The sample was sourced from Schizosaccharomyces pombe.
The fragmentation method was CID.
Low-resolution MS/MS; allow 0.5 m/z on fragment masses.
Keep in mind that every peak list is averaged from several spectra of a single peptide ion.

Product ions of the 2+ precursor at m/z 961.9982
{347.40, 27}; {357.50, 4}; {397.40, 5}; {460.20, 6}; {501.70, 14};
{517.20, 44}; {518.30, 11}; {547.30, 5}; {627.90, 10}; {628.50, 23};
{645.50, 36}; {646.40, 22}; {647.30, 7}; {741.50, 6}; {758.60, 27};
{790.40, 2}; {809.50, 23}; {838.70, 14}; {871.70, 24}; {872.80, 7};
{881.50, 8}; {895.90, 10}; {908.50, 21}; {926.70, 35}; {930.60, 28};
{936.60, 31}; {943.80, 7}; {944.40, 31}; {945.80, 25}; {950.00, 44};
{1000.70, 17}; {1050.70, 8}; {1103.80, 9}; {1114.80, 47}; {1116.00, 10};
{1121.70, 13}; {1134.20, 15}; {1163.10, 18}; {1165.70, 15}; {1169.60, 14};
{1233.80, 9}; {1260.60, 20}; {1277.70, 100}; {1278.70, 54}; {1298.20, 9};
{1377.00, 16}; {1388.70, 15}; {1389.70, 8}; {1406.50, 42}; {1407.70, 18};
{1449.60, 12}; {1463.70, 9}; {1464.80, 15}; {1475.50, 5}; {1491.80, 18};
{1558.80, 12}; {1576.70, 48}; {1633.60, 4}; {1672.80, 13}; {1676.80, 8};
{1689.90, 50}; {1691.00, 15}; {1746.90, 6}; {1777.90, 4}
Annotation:
347.40: y3
460.20: y4
517.20: y5
518.30: y5 iso1
547.30: b5
628.50: b6-H2O or y6-NH3
645.50: y6
741.50: y7-NH3
758.60: y7
809.50: b7
838.70: y15^2
871.70: y8
872.80: y8 iso1
1000.70: y9
1114.80: y10
1116.00: y10 iso1
1165.70: b10
1260.60: b11-H2O
1277.70: y11
1377.00: y12
1388.70: b12-H2O
1406.50: b12
1407.70: b12 iso1
1463.70: b13
1491.80: y13
1558.80: b14-H2O
1576.70: b14
1672.80: b15-NH3
1689.90: b15
1691.00: b15 iso1
Suggested sequence: SC(+57.02)IADVYNELLQGLISK (99%)
PTMs: carbamidomethylation on C2
Elemental formula: C84H139N21O28S
Explained intensity: 58%
Backbone bonds with an ion: 13 of 16
Protein: Cullin-associated NEDD8-dissociated protein 1 (knd1, Q9P3A8)
Organism: Schizosaccharomyces pombe
Order taken from the database: S1-C2, I3-A4, S16-K17